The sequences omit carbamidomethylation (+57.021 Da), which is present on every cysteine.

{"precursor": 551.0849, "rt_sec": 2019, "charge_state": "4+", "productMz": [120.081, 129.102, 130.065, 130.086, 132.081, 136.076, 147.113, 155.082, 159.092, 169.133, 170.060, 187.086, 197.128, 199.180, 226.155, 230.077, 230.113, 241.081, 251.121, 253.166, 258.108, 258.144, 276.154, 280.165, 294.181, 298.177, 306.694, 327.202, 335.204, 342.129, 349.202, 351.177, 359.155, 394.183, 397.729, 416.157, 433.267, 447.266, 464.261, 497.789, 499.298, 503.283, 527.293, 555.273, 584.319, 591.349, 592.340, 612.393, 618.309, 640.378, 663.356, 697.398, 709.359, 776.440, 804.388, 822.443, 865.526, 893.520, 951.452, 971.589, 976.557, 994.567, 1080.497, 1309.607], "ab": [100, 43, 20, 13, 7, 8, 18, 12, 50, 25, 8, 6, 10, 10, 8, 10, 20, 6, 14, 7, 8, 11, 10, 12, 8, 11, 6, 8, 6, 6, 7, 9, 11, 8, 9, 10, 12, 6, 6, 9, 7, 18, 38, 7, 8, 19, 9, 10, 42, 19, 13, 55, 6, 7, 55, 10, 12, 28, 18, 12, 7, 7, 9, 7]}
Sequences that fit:
- [Carbamyl]-GLHLQALKPTKPGLLPSLFK, speculative, 35%
- something else, fair, 65%
Neutral mass: 2200.310 Da
Fragment matches: 120.08: immonium F, 129.10: y1-H2O, 130.09: y1-NH3, 147.11: y1, 280.17: internal LPS-H2O, 294.18: y2, 298.18: internal LPS, 327.20: internal KPT, 351.18: b3, 433.27: y12+++, 464.26: b4, 591.35: y5, 663.36: b6, 776.44: b7, 971.59: y9

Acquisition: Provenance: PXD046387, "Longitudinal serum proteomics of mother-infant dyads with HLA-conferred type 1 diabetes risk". The sample under study is from Homo sapiens. Conditions of this sample: material: serum; clinical group: HLA-conferred type 1 diabetes risk; time: time of delivery. The enzyme used for digestion was trypsin. MS instrument: Q Exactive HF | fragmentation: HCD.